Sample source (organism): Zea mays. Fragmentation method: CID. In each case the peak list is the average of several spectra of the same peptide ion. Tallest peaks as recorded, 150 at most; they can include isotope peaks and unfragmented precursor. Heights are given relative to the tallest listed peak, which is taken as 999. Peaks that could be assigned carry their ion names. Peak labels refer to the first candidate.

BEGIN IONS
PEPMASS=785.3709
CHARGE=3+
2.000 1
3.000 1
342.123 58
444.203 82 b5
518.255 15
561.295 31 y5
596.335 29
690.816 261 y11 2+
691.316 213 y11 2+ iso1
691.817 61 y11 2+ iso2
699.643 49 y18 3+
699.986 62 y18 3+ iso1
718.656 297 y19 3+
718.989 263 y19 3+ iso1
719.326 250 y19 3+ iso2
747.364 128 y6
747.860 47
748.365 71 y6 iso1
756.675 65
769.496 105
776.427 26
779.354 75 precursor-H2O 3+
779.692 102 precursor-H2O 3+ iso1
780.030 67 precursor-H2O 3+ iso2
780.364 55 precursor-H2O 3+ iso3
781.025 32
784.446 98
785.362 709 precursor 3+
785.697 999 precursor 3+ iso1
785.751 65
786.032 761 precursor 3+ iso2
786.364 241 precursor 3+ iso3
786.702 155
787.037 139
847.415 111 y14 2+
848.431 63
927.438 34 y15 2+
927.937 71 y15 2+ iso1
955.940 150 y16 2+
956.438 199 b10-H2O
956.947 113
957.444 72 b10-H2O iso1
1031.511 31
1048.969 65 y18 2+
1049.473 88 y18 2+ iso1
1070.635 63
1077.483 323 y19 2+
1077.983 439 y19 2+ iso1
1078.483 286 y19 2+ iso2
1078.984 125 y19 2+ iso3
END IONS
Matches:
#1 SLGGEGC(+57.02)SLLPHDHFWIASDR, probability 0.90
Mods: carbamidomethylation on C7
Chemical formula: C103H152N30O32S
Monoisotopic mass: 2353.0910 Da
Intensity explained: 86%
Bonds covered: 8 of 20